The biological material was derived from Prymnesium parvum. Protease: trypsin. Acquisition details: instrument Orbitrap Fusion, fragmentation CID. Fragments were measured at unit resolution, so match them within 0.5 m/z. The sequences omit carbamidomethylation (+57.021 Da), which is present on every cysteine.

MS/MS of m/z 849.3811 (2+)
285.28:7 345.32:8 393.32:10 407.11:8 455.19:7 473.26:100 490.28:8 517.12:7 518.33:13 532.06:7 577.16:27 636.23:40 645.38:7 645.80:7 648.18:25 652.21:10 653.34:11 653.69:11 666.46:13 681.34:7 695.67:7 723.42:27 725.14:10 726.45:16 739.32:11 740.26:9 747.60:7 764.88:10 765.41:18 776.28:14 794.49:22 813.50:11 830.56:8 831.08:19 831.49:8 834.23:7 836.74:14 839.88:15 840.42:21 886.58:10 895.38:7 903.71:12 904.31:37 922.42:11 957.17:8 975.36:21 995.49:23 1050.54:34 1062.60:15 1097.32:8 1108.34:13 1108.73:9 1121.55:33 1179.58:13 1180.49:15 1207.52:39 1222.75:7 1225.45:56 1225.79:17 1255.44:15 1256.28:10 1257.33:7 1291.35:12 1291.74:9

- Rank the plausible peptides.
  DMCGLAQQASYPTGAK - 0.99

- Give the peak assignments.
  * 407.11 = b3
* 455.19 = y5-H2O
* 473.26 = y5
* 577.16 = b5
* 636.23 = y6
* 648.18 = b6
* 723.42 = y7
* 726.45 = y14^2
* 776.28 = b7
* 794.49 = y8
* 840.42 = parent-H2O^2
* 904.31 = b8
* 922.42 = y9
* 975.36 = b9
* 1050.54 = y10
* 1121.55 = y11
* 1207.52 = b11-H2O
* 1225.45 = b11
* 1291.74 = y13

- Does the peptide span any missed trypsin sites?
  Missed cleavages: none.

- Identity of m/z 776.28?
  m/z 776.28: b7, the first 7 residues (DMCGLAQ), charge 1+.